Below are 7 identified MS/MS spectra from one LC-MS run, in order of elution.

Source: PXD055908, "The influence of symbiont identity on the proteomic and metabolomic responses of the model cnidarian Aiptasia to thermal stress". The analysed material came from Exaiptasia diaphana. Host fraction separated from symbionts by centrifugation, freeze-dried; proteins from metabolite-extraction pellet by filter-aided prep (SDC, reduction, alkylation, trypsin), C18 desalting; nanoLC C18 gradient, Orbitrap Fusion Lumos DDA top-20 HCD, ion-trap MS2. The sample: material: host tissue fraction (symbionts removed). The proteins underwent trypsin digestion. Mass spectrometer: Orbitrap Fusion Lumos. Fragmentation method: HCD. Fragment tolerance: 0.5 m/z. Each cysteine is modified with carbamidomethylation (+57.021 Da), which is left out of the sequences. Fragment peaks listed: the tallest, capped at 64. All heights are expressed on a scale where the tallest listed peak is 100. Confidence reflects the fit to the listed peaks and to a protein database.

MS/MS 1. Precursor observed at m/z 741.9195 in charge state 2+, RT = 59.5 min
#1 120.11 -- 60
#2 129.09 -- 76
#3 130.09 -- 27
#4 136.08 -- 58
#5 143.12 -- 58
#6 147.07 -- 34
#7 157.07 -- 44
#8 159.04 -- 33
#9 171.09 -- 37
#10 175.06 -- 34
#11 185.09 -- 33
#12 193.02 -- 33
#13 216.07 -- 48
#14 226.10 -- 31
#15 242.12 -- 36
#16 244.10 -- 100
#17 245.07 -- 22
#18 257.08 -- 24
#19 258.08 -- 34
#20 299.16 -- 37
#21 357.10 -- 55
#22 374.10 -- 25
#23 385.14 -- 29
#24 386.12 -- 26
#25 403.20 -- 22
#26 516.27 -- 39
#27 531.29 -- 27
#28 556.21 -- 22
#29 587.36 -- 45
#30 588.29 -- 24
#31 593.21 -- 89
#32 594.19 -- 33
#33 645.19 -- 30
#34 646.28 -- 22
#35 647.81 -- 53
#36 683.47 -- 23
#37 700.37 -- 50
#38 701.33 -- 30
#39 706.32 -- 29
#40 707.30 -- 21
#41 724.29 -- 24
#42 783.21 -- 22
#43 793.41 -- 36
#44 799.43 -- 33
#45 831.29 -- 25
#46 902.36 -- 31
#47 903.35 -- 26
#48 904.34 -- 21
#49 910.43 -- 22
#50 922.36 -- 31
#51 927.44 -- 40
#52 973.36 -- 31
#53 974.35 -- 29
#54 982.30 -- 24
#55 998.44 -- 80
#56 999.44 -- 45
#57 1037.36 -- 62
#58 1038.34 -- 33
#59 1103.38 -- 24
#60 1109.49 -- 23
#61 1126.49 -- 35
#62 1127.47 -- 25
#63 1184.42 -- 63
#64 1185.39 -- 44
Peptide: NELQAQVLALQQK
P(correct): 99%
Other candidates: none found
Precursor error: +2.9 ppm
Fragment ions: 129.09 = y1-H2O | 147.07 = y1 | 216.07 = a2 | 226.10 = b2-H2O | 244.10 = b2 | 257.08 = y2-H2O | 357.10 = b3 | 385.14 = y3-H2O | 403.20 = y3 | 516.27 = y4 | 556.21 = b5 | 587.36 = y5 | 683.47 = y6-NH3 | 700.37 = y6 | 783.21 = b7 | 799.43 = y7 | 910.43 = y8-NH3 | 927.44 = y8 | 998.44 = y9 | 999.44 = y9 isotope | 1109.49 = y10-NH3 | 1126.49 = y10 | 1127.47 = y10 isotope

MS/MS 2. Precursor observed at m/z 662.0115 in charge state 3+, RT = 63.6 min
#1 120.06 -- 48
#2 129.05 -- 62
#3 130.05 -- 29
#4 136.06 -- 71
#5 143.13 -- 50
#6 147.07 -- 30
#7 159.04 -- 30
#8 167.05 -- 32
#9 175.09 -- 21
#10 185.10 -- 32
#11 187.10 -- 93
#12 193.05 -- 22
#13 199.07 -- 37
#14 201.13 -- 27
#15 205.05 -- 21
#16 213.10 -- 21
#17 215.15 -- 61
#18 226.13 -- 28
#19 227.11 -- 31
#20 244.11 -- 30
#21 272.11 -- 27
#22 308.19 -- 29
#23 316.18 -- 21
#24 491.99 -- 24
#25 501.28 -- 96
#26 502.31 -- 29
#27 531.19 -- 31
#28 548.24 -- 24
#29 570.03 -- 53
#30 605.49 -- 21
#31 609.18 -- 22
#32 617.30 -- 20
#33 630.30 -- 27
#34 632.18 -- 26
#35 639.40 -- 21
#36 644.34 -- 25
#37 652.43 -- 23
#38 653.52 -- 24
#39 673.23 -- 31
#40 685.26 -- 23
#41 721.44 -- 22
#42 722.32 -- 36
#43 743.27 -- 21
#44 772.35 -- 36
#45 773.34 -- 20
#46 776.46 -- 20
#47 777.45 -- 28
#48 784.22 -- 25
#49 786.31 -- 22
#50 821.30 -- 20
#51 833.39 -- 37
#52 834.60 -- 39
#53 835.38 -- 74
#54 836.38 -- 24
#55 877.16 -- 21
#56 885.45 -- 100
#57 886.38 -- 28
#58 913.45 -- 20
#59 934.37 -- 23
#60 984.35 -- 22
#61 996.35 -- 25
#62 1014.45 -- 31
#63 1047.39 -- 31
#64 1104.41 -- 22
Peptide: TLTPDFTSHVIVGDPAASR
P(correct): 99%
Other candidates: none found
Precursor error: +3.3 ppm
Fragment ions: 120.06 = imm F | 167.05 = y3^2 | 175.09 = y1 | 187.10 = a2 | 215.15 = b2 | 316.18 = b3 | 501.28 = y5 | 502.31 = y5 isotope | 673.23 = y7 | 685.26 = b13^2 | 772.35 = y8 | 773.34 = y8 isotope | 776.46 = b7 | 777.45 = y15-H2O^2 | 786.31 = y15^2 | 835.38 = y16^2 | 885.45 = y9 or y17^2

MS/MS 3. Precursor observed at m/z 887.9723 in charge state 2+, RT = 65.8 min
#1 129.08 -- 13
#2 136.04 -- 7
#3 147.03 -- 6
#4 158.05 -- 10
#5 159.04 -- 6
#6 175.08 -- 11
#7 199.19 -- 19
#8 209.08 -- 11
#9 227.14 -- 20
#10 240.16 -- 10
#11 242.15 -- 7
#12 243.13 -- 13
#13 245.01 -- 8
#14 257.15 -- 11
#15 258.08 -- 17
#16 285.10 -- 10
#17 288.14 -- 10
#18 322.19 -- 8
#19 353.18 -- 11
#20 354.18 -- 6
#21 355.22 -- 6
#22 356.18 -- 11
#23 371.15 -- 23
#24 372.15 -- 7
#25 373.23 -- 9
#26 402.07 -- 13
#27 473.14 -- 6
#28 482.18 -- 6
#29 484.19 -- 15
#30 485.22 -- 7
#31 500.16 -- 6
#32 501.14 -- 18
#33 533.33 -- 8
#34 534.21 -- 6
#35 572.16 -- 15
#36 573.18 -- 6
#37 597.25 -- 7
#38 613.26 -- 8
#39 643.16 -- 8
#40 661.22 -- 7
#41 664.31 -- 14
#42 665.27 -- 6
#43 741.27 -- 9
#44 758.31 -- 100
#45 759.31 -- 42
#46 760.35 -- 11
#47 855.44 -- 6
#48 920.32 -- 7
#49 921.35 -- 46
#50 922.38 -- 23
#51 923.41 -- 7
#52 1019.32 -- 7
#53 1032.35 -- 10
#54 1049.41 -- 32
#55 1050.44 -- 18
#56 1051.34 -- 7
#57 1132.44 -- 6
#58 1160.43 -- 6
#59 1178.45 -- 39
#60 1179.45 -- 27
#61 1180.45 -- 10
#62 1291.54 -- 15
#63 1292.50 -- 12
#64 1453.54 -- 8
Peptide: ILEQLEQYPGASSAIR
P(correct): 99%
Other candidates: none found
Precursor error: +2.2 ppm
Fragment ions: 136.04 = imm Y | 158.05 = y1-NH3 | 175.08 = y1 | 199.19 = a2 | 209.08 = b2-H2O | 227.14 = b2 | 288.14 = y2 | 356.18 = b3 | 484.19 = b4 | 533.33 = y5 | 597.25 = b5 | 643.16 = y7-H2O | 661.22 = y7 | 741.27 = y8-NH3 | 758.31 = y8 | 759.31 = y8 isotope | 921.35 = y9 | 922.38 = y9 isotope | 1032.35 = y10-NH3 | 1049.41 = y10 | 1050.44 = y10 isotope | 1160.43 = y11-H2O | 1178.45 = y11 | 1179.45 = y11 isotope | 1291.54 = y12 | 1292.50 = y12 isotope

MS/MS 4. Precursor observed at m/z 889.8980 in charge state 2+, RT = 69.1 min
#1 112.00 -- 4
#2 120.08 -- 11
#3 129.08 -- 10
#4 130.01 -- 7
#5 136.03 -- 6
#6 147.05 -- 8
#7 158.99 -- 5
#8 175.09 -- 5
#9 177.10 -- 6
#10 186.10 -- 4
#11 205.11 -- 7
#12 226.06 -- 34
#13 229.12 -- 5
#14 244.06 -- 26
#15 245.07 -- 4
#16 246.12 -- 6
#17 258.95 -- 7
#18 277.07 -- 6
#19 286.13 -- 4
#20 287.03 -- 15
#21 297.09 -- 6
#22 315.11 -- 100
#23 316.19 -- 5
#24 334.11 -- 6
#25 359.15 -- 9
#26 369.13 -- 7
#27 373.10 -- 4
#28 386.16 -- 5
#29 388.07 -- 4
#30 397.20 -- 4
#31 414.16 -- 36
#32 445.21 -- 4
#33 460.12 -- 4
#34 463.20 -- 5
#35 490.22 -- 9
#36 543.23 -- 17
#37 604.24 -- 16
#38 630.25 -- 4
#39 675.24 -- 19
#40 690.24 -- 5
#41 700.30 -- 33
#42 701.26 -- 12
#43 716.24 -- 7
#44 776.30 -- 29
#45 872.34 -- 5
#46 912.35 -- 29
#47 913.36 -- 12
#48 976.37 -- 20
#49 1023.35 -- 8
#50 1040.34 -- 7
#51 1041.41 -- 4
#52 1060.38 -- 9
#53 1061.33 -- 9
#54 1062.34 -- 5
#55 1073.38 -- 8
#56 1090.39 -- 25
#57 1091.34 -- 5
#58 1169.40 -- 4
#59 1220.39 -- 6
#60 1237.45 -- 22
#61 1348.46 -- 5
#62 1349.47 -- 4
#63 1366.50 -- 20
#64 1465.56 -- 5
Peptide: GFEEFEQPDPEDLAR
P(correct): 99%
Other candidates: none found
Precursor error: +1.1 ppm
Fragment ions: 120.08 = imm F | 175.09 = y1 | 177.10 = a2 | 205.11 = b2 | 229.12 = y2-NH3 | 246.12 = y2 | 334.11 = b3 | 359.15 = y3 | 445.21 = b4-H2O | 463.20 = b4 | 700.30 = y6 | 701.26 = y6 isotope | 912.35 = y8 | 913.36 = y8 isotope | 1023.35 = y9-NH3 | 1040.34 = y9 | 1041.41 = y9 isotope | 1169.40 = y10

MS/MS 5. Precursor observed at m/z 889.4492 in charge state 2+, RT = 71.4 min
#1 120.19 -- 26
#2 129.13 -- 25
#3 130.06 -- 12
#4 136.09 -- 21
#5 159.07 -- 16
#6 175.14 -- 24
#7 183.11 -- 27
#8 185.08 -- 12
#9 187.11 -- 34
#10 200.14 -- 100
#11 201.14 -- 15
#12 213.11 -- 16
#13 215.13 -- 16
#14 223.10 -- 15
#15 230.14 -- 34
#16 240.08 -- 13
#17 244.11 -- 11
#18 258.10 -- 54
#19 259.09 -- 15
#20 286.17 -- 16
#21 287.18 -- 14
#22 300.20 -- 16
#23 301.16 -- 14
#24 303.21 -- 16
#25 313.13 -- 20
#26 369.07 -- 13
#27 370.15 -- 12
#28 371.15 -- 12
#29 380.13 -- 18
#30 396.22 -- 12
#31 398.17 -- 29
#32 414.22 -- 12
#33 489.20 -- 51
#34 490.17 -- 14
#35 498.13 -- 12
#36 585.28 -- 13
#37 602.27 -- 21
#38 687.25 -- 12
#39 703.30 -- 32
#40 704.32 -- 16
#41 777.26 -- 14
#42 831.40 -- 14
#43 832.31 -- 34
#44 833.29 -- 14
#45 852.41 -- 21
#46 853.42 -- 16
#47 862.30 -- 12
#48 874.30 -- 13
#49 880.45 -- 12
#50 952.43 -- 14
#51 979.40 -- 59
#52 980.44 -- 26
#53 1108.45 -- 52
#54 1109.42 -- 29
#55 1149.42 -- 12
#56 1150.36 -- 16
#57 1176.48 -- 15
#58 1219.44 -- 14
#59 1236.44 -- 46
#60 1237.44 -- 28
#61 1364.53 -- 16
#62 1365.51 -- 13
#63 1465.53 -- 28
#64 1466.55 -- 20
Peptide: AQITQQEFETIWQR
P(correct): 99%
Other candidates: none found
Precursor error: +2.4 ppm
Fragment ions: 159.07 = imm W | 175.14 = y1 | 183.11 = b2-NH3 | 200.14 = b2 | 286.17 = y2-NH3 | 303.21 = y2 | 313.13 = b3 | 396.22 = b4-H2O | 414.22 = b4 | 489.20 = y3 | 490.17 = y3 isotope | 585.28 = y4-NH3 | 602.27 = y4 | 703.30 = y5 | 704.32 = y5 isotope | 832.31 = y6 | 833.29 = y6 isotope | 880.45 = prec-H2O^2 | 979.40 = y7 | 980.44 = y7 isotope | 1108.45 = y8 | 1109.42 = y8 isotope | 1176.48 = b10 | 1236.44 = y9 | 1237.44 = y9 isotope | 1364.53 = y10 | 1365.51 = y10 isotope | 1465.53 = y11 | 1466.55 = y11 isotope

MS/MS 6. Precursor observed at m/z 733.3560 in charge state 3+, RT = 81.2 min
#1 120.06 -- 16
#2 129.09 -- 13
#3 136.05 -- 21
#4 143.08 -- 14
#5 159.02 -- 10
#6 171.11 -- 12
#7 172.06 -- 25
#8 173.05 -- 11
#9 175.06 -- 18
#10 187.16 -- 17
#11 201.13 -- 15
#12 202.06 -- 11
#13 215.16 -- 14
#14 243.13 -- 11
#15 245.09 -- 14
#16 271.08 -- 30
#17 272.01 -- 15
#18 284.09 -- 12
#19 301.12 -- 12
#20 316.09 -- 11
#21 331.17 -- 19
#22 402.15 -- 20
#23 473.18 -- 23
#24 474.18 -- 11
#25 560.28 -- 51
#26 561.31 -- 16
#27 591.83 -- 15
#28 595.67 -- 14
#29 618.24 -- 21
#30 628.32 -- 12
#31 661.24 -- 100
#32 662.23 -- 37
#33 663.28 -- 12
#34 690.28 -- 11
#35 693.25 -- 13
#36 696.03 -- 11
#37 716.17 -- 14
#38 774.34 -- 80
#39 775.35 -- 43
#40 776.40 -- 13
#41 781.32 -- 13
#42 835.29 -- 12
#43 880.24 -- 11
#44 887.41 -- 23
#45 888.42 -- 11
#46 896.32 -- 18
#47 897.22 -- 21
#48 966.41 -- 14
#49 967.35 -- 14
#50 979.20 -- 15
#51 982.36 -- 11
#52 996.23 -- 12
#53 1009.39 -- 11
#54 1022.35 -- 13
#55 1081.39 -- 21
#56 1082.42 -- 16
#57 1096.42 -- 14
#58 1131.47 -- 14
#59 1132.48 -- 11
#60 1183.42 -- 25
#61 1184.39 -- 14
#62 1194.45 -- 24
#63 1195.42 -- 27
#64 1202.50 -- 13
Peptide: NSVGSECYVADEIITSAAGVR
P(correct): 99%
Other candidates: none found
Precursor error: +6.4 ppm
Fragment ions: 136.05 = imm Y | 175.06 = y1 | 301.12 = b3 | 331.17 = y3 | 402.15 = y4 | 473.18 = y5 | 560.28 = y6 | 561.31 = y6 isotope | 591.83 = b11^2 | 661.24 = y7 | 662.23 = y7 isotope | 716.17 = b7-H2O | 774.34 = y8 | 775.35 = y8 isotope | 880.24 = b8-NH3 | 887.41 = y9 | 888.42 = y9 isotope | 897.22 = b8 | 996.23 = b9 | 1131.47 = y11 | 1132.48 = y11 isotope | 1202.50 = y12

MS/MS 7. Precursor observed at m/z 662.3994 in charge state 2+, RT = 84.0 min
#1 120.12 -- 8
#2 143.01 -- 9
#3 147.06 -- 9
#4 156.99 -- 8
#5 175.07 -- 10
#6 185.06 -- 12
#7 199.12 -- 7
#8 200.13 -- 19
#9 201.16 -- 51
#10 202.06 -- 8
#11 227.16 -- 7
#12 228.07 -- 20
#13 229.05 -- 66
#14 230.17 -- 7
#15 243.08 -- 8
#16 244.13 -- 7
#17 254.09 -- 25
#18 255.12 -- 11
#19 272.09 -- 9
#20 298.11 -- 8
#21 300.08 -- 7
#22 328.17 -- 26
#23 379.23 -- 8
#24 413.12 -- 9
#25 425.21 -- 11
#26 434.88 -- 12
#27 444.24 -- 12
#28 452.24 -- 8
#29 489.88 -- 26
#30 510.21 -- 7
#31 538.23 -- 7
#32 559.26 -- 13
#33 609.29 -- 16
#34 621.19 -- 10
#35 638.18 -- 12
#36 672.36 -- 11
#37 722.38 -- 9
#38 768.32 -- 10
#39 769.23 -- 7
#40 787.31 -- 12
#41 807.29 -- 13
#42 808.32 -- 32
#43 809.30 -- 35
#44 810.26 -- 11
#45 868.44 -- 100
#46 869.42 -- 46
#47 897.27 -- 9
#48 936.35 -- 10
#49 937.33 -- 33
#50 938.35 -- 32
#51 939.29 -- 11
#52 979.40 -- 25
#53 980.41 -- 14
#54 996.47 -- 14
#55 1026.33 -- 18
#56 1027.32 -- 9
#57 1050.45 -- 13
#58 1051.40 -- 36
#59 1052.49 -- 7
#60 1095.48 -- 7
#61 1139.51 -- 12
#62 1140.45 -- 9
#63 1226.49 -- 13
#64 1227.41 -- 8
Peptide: DLVQPVIDLALK
P(correct): 99%
Other candidates: none found
Precursor error: +2.5 ppm
Fragment ions: 147.06 = y1 | 201.16 = a2 | 229.05 = b2 | 243.08 = y2-NH3 | 300.08 = a3 | 328.17 = b3 | 434.88 = y8^2 | 444.24 = y4 | 489.88 = y9-H2O^2 | 559.26 = y5 | 672.36 = y6 | 868.44 = y8 | 869.42 = y8 isotope | 996.47 = y9 | 1095.48 = y10